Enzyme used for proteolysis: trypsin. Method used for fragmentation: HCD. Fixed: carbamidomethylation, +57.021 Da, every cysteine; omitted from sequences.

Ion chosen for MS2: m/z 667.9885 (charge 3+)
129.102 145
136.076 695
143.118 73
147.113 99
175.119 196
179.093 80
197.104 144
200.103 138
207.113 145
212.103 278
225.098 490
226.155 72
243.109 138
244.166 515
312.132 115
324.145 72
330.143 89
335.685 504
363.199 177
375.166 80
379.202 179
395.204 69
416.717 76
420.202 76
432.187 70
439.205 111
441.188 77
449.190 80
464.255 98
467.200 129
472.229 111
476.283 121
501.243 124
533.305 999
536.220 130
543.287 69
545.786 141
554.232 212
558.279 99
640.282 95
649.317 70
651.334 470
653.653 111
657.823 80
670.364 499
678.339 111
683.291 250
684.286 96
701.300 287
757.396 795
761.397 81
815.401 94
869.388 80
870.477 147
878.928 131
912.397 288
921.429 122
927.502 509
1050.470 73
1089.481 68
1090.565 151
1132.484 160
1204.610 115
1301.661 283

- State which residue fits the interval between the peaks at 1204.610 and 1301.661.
  The observed gap, 97.051, agrees with the residue mass of proline (P), 97.053.

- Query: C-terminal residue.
  R, arginine.

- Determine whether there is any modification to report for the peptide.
  Yes. Modification entry: carbamylation on the N-terminus.

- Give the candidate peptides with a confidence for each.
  {"(carb)-AQSHSFPNYGLSHGLTSR": "99%"}

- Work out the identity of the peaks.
  175.119  y(1)
363.199  y(3)
476.283  y(4)
533.305  y(5)
670.364  y(6)
335.685  y(6)++
757.396  y(7)
379.202  y(7)++
870.477  y(8)
927.502  y(9)
464.255  y(9)++
1090.565  y(10)
545.786  y(10)++
1204.610  y(11)
1301.661  y(12)
651.334  y(12)++
558.279  y(15)+++
243.109  b(2)
330.143  b(3)
467.200  b(4)
554.232  b(5)
701.300  b(6)
912.397  b(8)
1132.484  b(10)
225.098  b(2)-H2O
312.132  b(3)-H2O
449.190  b(4)-H2O
536.220  b(5)-H2O
683.291  b(6)-H2O
439.205  a(4)
212.103  internal-PN
375.166  internal-PNY
395.204  internal-GLSH
432.187  internal-PNYG
136.076  Imm-Y